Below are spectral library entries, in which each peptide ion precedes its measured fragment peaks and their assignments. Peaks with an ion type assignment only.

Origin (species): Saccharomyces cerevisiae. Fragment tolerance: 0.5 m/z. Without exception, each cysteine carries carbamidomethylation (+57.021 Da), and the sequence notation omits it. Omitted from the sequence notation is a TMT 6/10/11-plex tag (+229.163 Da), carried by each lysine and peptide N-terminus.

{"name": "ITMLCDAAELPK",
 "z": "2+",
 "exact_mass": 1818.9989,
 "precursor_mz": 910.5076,
 "peak_list": [[315.3,4.6,"a1"],[343.3,8.7,"b1"],[376.2,17.1,"y1"],[444.4,9.4,"b2"],[455.3,2.4,"y2-H2O"],[473.3,100.0,"y2"],[474.3,5.4,"y2 13C"],[547.3,3.6,"a3"],[557.2,4.4,"b3-H2O"],[568.3,4.6,"y3-H2O"],[575.2,19.1,"b3"],[586.4,30.1,"y3"],[688.4,27.1,"b4"],[697.4,4.3,"y4-H2O"],[715.4,11.9,"y4"],[786.6,18.2,"y5"],[848.4,11.6,"b5"],[857.5,50.2,"y6"],[858.5,3.0,"y6 13C"],[901.6,14.1,"prec-H2O^2"],[963.5,62.2,"b6"],[1034.5,22.2,"b7"],[1105.6,20.7,"b8"],[1106.5,3.4,"b8 13C"],[1132.6,24.4,"y8"],[1206.6,4.3,"a9"],[1234.7,65.0,"b9"],[1245.6,16.2,"y9"],[1347.8,83.7,"b10"],[1376.6,9.2,"y10"],[1477.7,21.2,"y11"],[1478.6,3.1,"y11 13C"]]}
Posterior probability: 99%

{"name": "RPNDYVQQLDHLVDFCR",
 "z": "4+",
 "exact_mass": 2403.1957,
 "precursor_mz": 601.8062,
 "peak_list": [[356.8,17.2,"b4^2"],[473.8,22.7,"y7^2"],[482.2,36.5,"y3"],[532.7,88.8,"b11^3"],[551.8,19.0,"b7^2"],[570.4,33.4,"b12^3"],[580.2,8.3,"y4-NH3 or b3-NH3"],[587.9,8.7,"y9^2"],[615.9,21.6,"b8^2"],[641.8,38.3,"b14^3 or y15^3"],[672.7,15.7,"b9^2"],[696.3,59.4,"y5"],[697.3,11.2,"y5 13C"],[712.4,4.2,"b4"],[730.0,100.0,"b10^2"],[789.5,13.6,"b11-H2O^2"],[798.5,15.8,"b11^2"],[809.6,30.1,"y6"],[847.0,9.3,"y13^2"],[946.4,4.3,"y7"]]}
Posterior probability: 99%

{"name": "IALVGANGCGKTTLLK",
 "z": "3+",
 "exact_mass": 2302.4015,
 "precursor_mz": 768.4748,
 "peak_list": [[315.3,10.0,"a1"],[343.3,20.4,"b1"],[376.2,20.6,"y1"],[377.3,3.6,"y1 13C"],[414.3,27.8,"b2"],[415.3,6.4,"b2 13C"],[489.3,13.8,"y2"],[490.3,3.6,"y2 13C"],[499.4,4.0,"a3"],[527.4,40.5,"b3"],[528.4,9.1,"b3 13C"],[581.5,4.7,"y6^2"],[602.5,11.2,"y3"],[610.2,16.6,"y7^2"],[626.5,27.7,"b4"],[627.5,13.6,"b4 13C"],[683.5,8.7,"b5"],[684.4,4.0,"b5 13C"],[689.9,3.6,"y8^2"],[703.6,13.0,"y4"],[704.6,5.2,"y4 13C"],[718.9,26.5,"y9^2"],[750.8,29.8,"b11^2"],[775.4,3.6,"y10^2"],[801.3,10.4,"b12^2"],[804.5,14.4,"y5"],[805.7,7.0,"y5 13C"],[811.2,17.8,"y11^2"],[839.9,98.8,"y12^2"],[868.5,9.4,"b7"],[869.5,3.5,"b7 13C"],[889.4,66.4,"y13^2"],[908.3,19.8,"b14^2"],[965.0,29.5,"b15^2"],[981.5,100.0,"y15^2"]]}
Posterior probability: 99%